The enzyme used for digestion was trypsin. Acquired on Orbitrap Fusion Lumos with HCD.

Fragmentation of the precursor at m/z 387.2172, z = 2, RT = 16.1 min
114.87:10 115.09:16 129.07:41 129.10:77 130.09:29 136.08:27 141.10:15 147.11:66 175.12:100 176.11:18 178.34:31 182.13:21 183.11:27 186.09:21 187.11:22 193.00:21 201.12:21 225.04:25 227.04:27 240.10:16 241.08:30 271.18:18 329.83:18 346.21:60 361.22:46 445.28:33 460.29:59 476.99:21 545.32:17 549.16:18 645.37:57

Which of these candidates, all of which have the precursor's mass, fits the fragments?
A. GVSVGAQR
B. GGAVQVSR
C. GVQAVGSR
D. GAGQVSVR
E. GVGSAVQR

The answer is D. The b and y ion matches total 1 for A, 3 for B, 1 for C, 6 for D and 1 for E.

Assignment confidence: confident
Identified fragments: 175.12 = y1 | 361.22 = y3 | 460.29 = y4 | 645.37 = y6 | 129.07 = b2 | 186.09 = b3